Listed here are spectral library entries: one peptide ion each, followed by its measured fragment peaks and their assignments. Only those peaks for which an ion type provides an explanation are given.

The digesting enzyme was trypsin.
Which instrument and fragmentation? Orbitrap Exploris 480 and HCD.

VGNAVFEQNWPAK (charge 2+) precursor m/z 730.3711
BEGIN PEAKS
(120.080) 51 (imm. F)
(129.101) 100 (a2)
(130.085) 14 (y1-NH3)
(143.117) 24 (AV-CO internal)
(147.111) 33 (y1)
(157.096) 18 (b2)
(159.091) 19 (imm. W)
(169.096) 13 (PA internal)
(171.112) 19 (AV internal)
(186.086) 16 (NA internal)
(200.138) 14 (y2-H2O)
(201.122) 18 (y2-NH3)
(243.107) 22 (QN internal)
(271.138) 34 (b3)
(314.179) 19 (a4)
(315.202) 45 (y3)
(342.174) 35 (b4)
(501.283) 16 (y4)
(872.424) 18 (y7)
(1019.487) 62 (y8)
(1118.555) 25 (y9)
END PEAKS
Probability correct: 0.99